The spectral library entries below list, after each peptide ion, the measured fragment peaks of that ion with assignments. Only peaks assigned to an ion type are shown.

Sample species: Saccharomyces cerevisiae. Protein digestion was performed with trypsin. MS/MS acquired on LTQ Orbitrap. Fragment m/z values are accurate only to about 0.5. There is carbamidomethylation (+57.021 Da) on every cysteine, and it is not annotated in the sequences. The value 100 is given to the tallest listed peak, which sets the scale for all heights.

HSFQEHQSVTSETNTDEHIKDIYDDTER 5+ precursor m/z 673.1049
- 1026.36 18 y8
- 932.45 40 y15^2+
- 915.01 19 b16^2+
- 875.46 55 y14^2+
- 825.16 51 y13^2+
- 806.89 24 b14^2+
- 799.44 13 y6 M+1
- 798.34 71 y6
- 699.39 71 b12^2+ or b18^3+
- 655.68 80 y16^3+
- 635.11 100 y5 or b11^2+
- 520.30 46 y4
- 405.26 24 y3
Reliability: firm